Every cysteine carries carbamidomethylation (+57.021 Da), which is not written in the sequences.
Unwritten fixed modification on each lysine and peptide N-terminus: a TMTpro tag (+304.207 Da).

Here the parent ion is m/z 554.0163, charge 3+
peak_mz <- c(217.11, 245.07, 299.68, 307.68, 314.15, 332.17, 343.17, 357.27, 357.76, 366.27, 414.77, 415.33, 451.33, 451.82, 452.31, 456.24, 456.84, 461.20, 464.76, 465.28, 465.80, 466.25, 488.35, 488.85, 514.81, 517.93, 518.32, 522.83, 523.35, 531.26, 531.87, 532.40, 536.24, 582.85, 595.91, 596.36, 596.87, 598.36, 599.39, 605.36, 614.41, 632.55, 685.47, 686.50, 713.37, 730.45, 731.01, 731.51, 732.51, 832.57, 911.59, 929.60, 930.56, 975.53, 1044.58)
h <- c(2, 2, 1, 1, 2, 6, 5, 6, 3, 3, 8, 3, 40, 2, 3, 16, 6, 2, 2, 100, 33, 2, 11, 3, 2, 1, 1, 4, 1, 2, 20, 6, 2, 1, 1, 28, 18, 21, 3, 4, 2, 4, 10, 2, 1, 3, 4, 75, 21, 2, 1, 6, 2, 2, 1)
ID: LITVPFSFK (prob. 0.99)
PTMs: only the fixed ones; Monoisotopic mass: 1659.0257 Da; Error: +0.8 ppm; Matched intensity: 77%; Backbone bonds with an ion: 6 of 8; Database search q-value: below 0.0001; Neutral mass: 1659.027 Da; Order not shown by the fragments: L1-T3
Annotation:
m/z 357.27: b4-H2O++
m/z 366.27: b4++
m/z 414.77: b5++
m/z 451.33: y1+
m/z 456.24: y5-H2O++
m/z 465.28: y5++
m/z 488.35: b6++
m/z 514.81: y6++
m/z 522.83: b7-H2O++
m/z 531.87: b7++
m/z 596.36: b8-H2O++
m/z 598.36: y2+
m/z 599.39: y2+ 13C
m/z 605.36: b8++
m/z 614.41: b3-H2O+
m/z 632.55: b3+
m/z 685.47: y3+
m/z 686.50: y3+ 13C
m/z 731.51: b4+
m/z 732.51: b4+ 13C
m/z 832.57: y4+
m/z 929.60: y5+
m/z 930.56: y5+ 13C
m/z 975.53: b6+

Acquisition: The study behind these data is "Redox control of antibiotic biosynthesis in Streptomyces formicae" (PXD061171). Sample organism: Streptomyces formicae. The study examines how the formicamycin biosynthetic gene cluster in Streptomyces formicae is regulated by its pathway-specific regulators, including the redox-sensitive MarR-family repressor ForJ. Whole-cell proteomics compared wild type with a forJ deletion mutant grown on solid medium, using TMT16plex multiplexing with high-pH reversed-phase fractionation. Protein cleavage by trypsin. The instrument in this experiment was Orbitrap Eclipse; ions were fragmented by CID. Fragment tolerance: 0.5 m/z.